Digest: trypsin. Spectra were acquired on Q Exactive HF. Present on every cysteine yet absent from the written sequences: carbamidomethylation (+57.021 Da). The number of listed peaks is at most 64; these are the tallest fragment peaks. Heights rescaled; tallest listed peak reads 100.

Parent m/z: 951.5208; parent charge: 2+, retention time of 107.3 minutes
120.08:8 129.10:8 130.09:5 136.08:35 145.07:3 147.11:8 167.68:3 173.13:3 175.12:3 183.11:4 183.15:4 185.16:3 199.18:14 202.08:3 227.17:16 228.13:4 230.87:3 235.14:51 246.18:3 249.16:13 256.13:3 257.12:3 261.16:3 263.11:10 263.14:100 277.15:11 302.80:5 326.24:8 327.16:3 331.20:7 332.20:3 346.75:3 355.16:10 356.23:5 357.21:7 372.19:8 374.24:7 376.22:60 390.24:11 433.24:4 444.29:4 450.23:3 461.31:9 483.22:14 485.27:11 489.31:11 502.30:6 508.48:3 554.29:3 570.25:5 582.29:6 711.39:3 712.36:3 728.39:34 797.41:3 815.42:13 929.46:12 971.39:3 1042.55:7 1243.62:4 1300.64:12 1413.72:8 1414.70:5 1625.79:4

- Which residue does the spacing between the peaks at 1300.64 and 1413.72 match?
  They sit 113.08 apart, and that matches leucine or isoleucine (L/I) (residue mass 113.08).

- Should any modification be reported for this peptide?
  Modifications to report: none.

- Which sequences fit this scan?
  VYIILGSNLNSPEQQVK (99%)

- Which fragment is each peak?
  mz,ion
129.10,y1-H2O
130.09,y1-NH3
136.08,imm Y
147.11,y1
199.18,int(II-CO)
202.08,int(SN)
227.17,int(II)
228.13,int(NL)
235.14,a2
246.18,y2
249.16,int(YI-CO)
257.12,int(QQ)
263.14,b2
277.15,int(YI)
357.21,y3-NH3
372.19,int(LGSN)
374.24,y3
376.22,b3
390.24,int(YII)
461.31,a4
483.22,int(PEQQ)
485.27,y4-NH3
489.31,b4
502.30,y4
582.29,int(PEQQV)
728.39,y6
797.41,y7-H2O
815.42,y7
929.46,y8
1042.55,y9
1243.62,y11
1300.64,y12
1413.72,y13

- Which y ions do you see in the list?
  y1, y2, y3, y4, y6, y7, y8, y9, y11, y12 and y13.

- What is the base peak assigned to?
  The signal at m/z 263.14 is annotated b2: the first 2 residues (VY), charge 1+.